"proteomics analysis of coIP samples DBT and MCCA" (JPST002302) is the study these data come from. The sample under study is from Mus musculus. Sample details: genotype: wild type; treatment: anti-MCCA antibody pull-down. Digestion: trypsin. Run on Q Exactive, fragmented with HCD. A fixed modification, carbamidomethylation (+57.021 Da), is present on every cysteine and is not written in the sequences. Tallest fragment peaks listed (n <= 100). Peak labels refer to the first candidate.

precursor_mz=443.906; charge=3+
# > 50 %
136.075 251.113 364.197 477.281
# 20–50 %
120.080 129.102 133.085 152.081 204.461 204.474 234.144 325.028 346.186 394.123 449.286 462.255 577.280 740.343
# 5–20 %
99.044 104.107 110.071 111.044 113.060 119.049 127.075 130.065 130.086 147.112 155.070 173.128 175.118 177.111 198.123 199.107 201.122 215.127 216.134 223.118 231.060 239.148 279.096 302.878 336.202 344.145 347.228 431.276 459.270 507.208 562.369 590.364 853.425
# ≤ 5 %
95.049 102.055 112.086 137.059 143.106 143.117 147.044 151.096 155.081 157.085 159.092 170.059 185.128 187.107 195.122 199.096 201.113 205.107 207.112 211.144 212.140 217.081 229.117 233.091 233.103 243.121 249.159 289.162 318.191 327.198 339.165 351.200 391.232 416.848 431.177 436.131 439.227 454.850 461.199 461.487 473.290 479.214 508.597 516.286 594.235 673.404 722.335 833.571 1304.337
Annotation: [(147.112, "y(1)+"), (234.144, "y(2)+"), (347.228, "y(3)+"), (462.255, "y(4)+"), (577.280, "y(5)+"), (740.343, "y(6)+"), (853.425, "y(7)+"), (251.113, "b(2)+"), (364.197, "b(3)+"), (477.281, "b(4)+"), (590.364, "b(5)+"), (129.102, "y(1)-H2O+"), (130.086, "y(1)-NH3+"), (216.134, "y(2)-H2O+"), (722.335, "y(6)-H2O+"), (233.103, "b(2)-H2O+"), (346.186, "b(3)-H2O+"), (459.270, "b(4)-H2O+"), (152.081, "a(1)+"), (223.118, "a(2)+"), (336.202, "a(3)+"), (449.286, "a(4)+"), (562.369, "a(5)+"), (173.128, "int(LS-CO)"), (185.128, "int(AL)"), (201.122, "int(LS)"), (229.117, "int(DL)"), (231.060, "int(DD)"), (279.096, "int(YD)"), (344.145, "int(DDL)"), (394.123, "int(YDD)"), (431.177, "int(DDLS)"), (507.208, "int(IYDD)"), (110.071, "imm H"), (136.075, "imm Y")]
Proposed peptides:
#1 (ac)-HALIIYDDLSK	probable, 85%
#2 another sequence or form	unlikely, 15%
PTMs: acetylation on the N-terminus
Formula: C61H96N14O19
Calculated monoisotopic mass: 1328.6976 Da
Intensity explained: 66%
Cleavages seen: 9 of 10
Stretches of unproven order: H1-A2